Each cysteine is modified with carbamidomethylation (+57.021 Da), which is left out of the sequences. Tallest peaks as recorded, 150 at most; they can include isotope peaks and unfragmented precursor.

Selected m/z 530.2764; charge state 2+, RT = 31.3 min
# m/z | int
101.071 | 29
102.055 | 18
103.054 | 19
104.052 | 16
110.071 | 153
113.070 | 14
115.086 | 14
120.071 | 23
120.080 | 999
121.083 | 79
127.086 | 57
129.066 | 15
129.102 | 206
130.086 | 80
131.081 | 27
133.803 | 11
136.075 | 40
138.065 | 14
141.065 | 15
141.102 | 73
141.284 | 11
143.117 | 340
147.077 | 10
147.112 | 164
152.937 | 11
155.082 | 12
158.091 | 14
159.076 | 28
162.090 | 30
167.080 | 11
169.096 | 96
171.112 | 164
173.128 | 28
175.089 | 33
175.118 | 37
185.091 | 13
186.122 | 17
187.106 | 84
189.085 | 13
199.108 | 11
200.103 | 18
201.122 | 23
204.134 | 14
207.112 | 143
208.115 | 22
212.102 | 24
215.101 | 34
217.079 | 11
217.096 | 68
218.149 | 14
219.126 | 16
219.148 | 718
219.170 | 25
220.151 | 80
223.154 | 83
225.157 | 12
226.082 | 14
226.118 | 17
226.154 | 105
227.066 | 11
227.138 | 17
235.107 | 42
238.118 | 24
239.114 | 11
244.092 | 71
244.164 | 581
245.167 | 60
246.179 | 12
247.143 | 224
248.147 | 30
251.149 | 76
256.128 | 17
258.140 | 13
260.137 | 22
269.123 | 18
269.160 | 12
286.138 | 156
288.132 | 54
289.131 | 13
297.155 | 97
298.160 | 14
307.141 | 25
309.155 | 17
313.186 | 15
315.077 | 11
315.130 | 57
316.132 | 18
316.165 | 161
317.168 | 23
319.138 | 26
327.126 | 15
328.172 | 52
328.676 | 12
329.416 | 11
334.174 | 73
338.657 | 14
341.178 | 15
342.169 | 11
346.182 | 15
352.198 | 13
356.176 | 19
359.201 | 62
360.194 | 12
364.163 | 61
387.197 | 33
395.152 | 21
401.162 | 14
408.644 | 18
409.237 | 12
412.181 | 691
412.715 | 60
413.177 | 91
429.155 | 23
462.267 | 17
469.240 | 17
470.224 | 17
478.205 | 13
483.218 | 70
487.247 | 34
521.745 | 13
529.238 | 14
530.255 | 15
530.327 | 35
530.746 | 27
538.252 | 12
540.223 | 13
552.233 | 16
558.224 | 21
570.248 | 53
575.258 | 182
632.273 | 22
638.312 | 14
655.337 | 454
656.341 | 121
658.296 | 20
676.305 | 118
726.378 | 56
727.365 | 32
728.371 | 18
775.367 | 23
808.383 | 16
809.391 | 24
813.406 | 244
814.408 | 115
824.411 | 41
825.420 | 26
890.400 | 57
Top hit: VFSAPAQDPK
Confidence: confident
Next best: none found
PTMs: none
Monoisotopic mass: 1058.5397 Da
Mass error: -1.3 ppm
Explained intensity: 65%
Backbone bonds with an ion: 6 of 9
Measured neutral mass: 1058.538 Da
Peak assignments: 120.080 = imm F, 219.148 = a2, 412.181 = internal-PAQD, 244.164 = y2, 655.337 = y6, 813.406 = y8, 247.143 = b2, 129.102 = y1-H2O, 147.112 = y1, 316.165 = b3-H2O, 207.112 = internal-FS-CO, 656.341 = y6 13C, 814.408 = y8 13C, 226.154 = y2-H2O, 297.155 = internal-PAQ, 169.096 = internal-AP, 220.151 = a2 13C, 130.086 = y1-NH3, 121.083 = imm F 13C, 141.102 = internal-AP-CO, 334.174 = b3, 244.092 = internal-QD, 217.096 = internal-FS-H2O, 245.167 = y2 13C, 315.130 = internal-AQD, 726.378 = y7, 328.172 = y6++, 235.107 = internal-FS, 487.247 = y4, 387.197 = b4-H2O, 248.147 = b2 13C, 101.071 = imm Q, 159.076 = internal-SA, 131.081 = internal-SA-CO, 238.118 = internal-SAP-H2O, 317.168 = b3-H2O 13C, 208.115 = internal-FS-CO 13C, 316.132 = internal-AQD 13C, 200.103 = internal-AQ, 227.138 = y2-NH3, 469.240 = y4-H2O, 470.224 = y4-NH3, 256.128 = internal-SAP, 341.178 = y3-H2O, 141.065 = internal-SA-H2O, 638.312 = y6-NH3, 298.160 = internal-PAQ 13C, 328.676 = y6++ 13C

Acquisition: Digestion: trypsin. Peptides were fragmented with HCD and the spectra were recorded on Q Exactive.